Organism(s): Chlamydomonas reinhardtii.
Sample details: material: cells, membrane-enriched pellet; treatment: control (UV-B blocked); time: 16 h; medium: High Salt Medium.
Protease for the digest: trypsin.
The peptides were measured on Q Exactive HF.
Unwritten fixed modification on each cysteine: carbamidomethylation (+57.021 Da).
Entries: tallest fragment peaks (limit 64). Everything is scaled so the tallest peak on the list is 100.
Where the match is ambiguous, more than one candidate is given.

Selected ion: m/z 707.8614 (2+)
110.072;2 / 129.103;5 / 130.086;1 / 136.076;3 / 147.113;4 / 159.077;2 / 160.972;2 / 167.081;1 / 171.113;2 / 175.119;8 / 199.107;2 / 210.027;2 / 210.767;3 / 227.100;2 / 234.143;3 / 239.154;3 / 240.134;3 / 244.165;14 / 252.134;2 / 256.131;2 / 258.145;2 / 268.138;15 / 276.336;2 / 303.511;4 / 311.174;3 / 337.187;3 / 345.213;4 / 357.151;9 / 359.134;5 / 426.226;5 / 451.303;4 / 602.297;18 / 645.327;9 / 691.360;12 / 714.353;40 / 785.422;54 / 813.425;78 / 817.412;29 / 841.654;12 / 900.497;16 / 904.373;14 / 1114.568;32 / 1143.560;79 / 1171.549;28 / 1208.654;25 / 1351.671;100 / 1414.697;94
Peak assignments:
129.103: y1-H2O
130.086: y1-NH3
147.113: y1
244.165: y2
345.213: y3
357.151: b3
602.297: y5
714.353: b6
813.425: b7
1143.560: a10
1171.549: b10
Likeliest peptide: [+27.9949]-GRDPLFVPCTPK (0.45)